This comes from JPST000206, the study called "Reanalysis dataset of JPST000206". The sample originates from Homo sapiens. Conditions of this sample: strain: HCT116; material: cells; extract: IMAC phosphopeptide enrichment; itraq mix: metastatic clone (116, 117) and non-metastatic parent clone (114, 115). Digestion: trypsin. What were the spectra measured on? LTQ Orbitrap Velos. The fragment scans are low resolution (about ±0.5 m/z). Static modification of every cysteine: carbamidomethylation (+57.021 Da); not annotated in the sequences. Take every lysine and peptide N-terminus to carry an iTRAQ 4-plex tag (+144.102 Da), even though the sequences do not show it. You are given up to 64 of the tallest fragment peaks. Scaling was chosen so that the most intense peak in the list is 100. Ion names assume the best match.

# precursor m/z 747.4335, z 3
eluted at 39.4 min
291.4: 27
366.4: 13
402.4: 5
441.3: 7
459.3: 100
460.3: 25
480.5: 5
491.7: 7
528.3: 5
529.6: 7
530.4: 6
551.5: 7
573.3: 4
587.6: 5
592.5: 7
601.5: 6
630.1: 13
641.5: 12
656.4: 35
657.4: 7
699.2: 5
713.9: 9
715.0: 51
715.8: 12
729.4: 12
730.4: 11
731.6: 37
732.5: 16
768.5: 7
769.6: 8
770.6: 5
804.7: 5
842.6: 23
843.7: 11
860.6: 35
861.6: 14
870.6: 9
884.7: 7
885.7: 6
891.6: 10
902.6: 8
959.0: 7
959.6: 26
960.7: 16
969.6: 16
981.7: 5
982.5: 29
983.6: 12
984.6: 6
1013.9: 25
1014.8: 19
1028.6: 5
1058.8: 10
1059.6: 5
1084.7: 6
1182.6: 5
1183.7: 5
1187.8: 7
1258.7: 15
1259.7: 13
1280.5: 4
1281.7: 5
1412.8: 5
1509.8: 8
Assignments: 291.4 y(1); 459.3 y(3); 731.6 y(4); 366.4 y(4)²⁺; 860.6 y(5); 959.6 y(6); 480.5 y(6)²⁺; 1058.8 y(7); 1187.8 y(8); 1258.7 y(9); 630.1 y(9)²⁺; 573.3 b(2); 982.5 b(5); 1182.6 b(7); 1281.7 b(8); 641.5 b(8)²⁺; 1509.8 b(10); 441.3 y(3)-H2O; 656.4 b(3)-H3PO4; 769.6 b(4)-H3PO4; 884.7 b(5)-H3PO4; 1084.7 b(7)-H3PO4; 1183.7 b(8)-H3PO4; 592.5 b(8)-H3PO4²⁺; 842.6 y(5)-H2O or b(11)-H3PO4²⁺; 715.0 parent-H3PO4³⁺; 460.3 y(3) iso1; 657.4 b(3)-H3PO4 iso1; 732.5 y(4) iso1; 861.6 y(5) iso1; 960.7 y(6) iso1; 983.6 b(5) iso1; 1059.6 y(7) iso1; 1259.7 y(9) iso1
Peptide: RKT(ph)LDAEVVEKPAK (99%)
Calculated monoisotopic mass: 2239.2788 Da | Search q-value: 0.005